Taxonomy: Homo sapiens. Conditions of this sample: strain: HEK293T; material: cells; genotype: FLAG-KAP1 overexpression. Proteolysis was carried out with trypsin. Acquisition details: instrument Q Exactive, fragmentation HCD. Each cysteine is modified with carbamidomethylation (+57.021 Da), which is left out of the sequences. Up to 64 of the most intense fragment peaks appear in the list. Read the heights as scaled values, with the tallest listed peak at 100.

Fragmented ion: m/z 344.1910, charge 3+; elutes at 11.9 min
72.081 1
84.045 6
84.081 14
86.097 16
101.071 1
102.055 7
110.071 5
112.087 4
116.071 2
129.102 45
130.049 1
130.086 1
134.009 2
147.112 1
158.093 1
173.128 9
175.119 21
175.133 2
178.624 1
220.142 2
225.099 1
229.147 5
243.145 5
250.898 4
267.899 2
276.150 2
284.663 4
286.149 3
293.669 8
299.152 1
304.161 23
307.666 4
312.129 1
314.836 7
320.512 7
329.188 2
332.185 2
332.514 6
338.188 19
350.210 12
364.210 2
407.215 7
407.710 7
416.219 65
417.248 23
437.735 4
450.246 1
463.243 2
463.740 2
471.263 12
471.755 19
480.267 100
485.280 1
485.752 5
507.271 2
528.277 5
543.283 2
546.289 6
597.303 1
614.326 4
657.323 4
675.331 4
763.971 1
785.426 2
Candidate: AKREELER 90%
Intensity explained: 72%; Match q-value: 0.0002; Protein: Arginine and glutamate-rich protein 1 (ARGLU1, Q9NWB6); Location: 196-203; Species: Homo sapiens
Peak labels: 480.267 y7(2+), 416.219 y6(2+), 304.161 y2, 417.248 y3, 175.119 y1, 471.755 y7-NH3(2+), 338.188 precursor-H2O(3+), 86.097 imm(L/I), 84.081 imm(K-NH3), 471.263 y7-H2O(2+), 102.055 imm(E), 407.215 y6-H2O(2+), 320.512 y7(3+), 407.710 y6-NH3(2+), 546.289 y4, 84.045 imm(E-H2O), 243.145 b4(2+), 528.277 y4-H2O, 112.087 imm(R-NH3), 614.326 b5, 307.666 b5(2+), 657.323 y5-H2O, 675.331 y5, 286.149 y2-H2O, 364.210 b6(2+), 158.093 y1-NH3, 178.624 b3(2+), 597.303 b5-NH3, 485.280 b4, 299.152 b5-NH3(2+)